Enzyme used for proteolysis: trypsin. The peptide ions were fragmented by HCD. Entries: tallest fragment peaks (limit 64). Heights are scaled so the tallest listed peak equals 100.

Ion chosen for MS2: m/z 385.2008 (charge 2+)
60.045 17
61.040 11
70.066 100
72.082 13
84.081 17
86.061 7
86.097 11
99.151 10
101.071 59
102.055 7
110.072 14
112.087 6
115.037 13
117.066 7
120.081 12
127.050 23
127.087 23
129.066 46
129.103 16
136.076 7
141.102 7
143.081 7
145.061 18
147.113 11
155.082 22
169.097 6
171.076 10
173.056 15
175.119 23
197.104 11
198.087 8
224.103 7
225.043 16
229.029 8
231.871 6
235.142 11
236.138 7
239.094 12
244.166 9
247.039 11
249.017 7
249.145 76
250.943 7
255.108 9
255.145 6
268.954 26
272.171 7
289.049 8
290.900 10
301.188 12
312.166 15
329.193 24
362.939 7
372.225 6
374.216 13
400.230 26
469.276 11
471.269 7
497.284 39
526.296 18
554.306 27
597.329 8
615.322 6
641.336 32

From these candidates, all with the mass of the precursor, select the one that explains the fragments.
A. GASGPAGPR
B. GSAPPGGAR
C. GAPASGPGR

Answer: A, GASGPAGPR.

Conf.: 0.99
Annotated peaks: y1 175.119, y2 272.171, y3 329.193, y4 400.230, y5 497.284, y5²⁺ 249.145, y6 554.306, y7 641.336, b2 129.066, y2-NH3 255.145, y3-NH3 312.166, b3-H2O 198.087, b4-H2O 255.108, a2 101.071, int. SG-CO 117.066, int. SG-H2O 127.050, int. GP-CO 127.087, int. PA-CO 141.102, int. SG 145.061, int. GP 155.082, int. PA 169.097, Imm-S 60.045, Imm-P 70.066, Imm-R-NH3 112.087